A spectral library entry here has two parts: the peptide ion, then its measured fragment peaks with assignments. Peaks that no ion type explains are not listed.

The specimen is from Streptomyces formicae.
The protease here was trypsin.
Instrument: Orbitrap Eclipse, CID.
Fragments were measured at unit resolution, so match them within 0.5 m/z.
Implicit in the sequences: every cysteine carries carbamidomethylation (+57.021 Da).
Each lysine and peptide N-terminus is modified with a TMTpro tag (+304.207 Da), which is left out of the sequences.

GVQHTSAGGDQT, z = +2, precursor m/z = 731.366
BEGIN PEAKS
(230.1 m/z, 2.8) y2-18
(459.2 m/z, 4.8) y5-18
(461.3 m/z, 5.2) b2
(477.2 m/z, 3.5) y5
(484.3 m/z, 9.0) b7-18(2+)
(530.2 m/z, 2.3) y6-18
(548.2 m/z, 5.6) y6
(589.4 m/z, 14.2) b3
(598.9 m/z, 10.2) b10-18(2+)
(607.9 m/z, 66.1) b10(2+)
(635.3 m/z, 11.1) y7
(662.8 m/z, 8.1) b11-18(2+)
(672.0 m/z, 100.0) b11(2+)
(698.5 m/z, 13.9) a4
(722.5 m/z, 55.4) p-18(2+)
(827.5 m/z, 18.5) b5
(873.4 m/z, 8.1) y9
(896.5 m/z, 3.0) b6-18
(914.5 m/z, 12.1) b6
(967.5 m/z, 3.0) b7-18
(985.6 m/z, 18.1) b7
(986.6 m/z, 2.2) b7 M+1
(1042.5 m/z, 3.5) b8
(1214.6 m/z, 9.3) b10
END PEAKS
Confidence: confident, 99%

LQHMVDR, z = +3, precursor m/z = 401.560
BEGIN PEAKS
(175.1 m/z, 14.7) y1
(290.1 m/z, 6.6) y2
(329.2 m/z, 61.1) y5(2+)
(342.2 m/z, 100.0) b3(2+)
(389.2 m/z, 56.2) y3
(393.3 m/z, 23.6) y6(2+)
(395.8 m/z, 35.9) p-18(3+)
(418.2 m/z, 23.4) b1
(419.3 m/z, 4.6) b1 M+1
(457.2 m/z, 8.3) b5(2+)
(514.7 m/z, 29.6) b6(2+)
(520.2 m/z, 83.4) y4
(521.3 m/z, 14.0) y4 M+1
(546.3 m/z, 76.8) b2
(547.4 m/z, 18.2) b2 M+1
(657.3 m/z, 22.0) y5
(683.4 m/z, 10.5) b3
END PEAKS
Confidence: confident, 99%

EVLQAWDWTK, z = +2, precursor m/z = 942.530
BEGIN PEAKS
(434.3 m/z, 22.5) b1
(451.3 m/z, 19.3) y1
(505.3 m/z, 4.3) a2
(533.3 m/z, 23.5) b2
(552.4 m/z, 20.8) y2
(618.5 m/z, 3.4) a3
(646.4 m/z, 33.6) b3
(738.5 m/z, 82.0) y3
(739.4 m/z, 9.6) y3 M+1
(746.3 m/z, 3.2) a4
(774.5 m/z, 44.5) b4
(775.5 m/z, 4.1) b4 M+1
(845.5 m/z, 47.6) b5
(846.5 m/z, 6.1) b5 M+1
(853.4 m/z, 35.9) y4
(933.5 m/z, 5.6) p-18(2+)
(1003.5 m/z, 6.6) a6
(1031.6 m/z, 24.9) b6
(1039.6 m/z, 43.9) y5
(1040.5 m/z, 6.8) y5 M+1
(1110.6 m/z, 42.9) y6
(1111.6 m/z, 6.7) y6 M+1
(1146.6 m/z, 100.0) b7
(1147.6 m/z, 13.9) b7 M+1
(1220.6 m/z, 5.7) y7-18
(1221.6 m/z, 9.9) y7-17
(1238.6 m/z, 37.7) y7
(1239.6 m/z, 5.9) y7 M+1
(1304.7 m/z, 4.8) a8
(1332.7 m/z, 18.6) b8
(1351.7 m/z, 31.7) y8
(1352.8 m/z, 4.4) y8 M+1
(1415.7 m/z, 4.3) b9-18
(1433.7 m/z, 24.3) b9
(1450.7 m/z, 30.0) y9
(1451.8 m/z, 9.1) y9 M+1
END PEAKS
Confidence: confident, 99%

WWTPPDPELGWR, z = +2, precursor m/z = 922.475
BEGIN PEAKS
(491.3 m/z, 7.7) b1
(531.3 m/z, 5.2) y4
(649.4 m/z, 4.2) a2
(677.4 m/z, 10.1) b2
(750.5 m/z, 3.0) a3
(757.4 m/z, 100.0) y6
(758.4 m/z, 15.8) y6 M+1
(760.5 m/z, 3.1) b3-18
(778.4 m/z, 28.0) b3
(779.3 m/z, 3.0) b3 M+1
(872.6 m/z, 6.0) y7
(1048.6 m/z, 10.0) y9-18
(1066.5 m/z, 27.5) y9
(1067.4 m/z, 5.2) y9 M+1
(1087.6 m/z, 73.3) b6
(1088.5 m/z, 9.6) b6 M+1
(1167.5 m/z, 7.3) y10
(1313.6 m/z, 2.8) b8
(1353.6 m/z, 11.0) y11
END PEAKS
Confidence: confident, 99%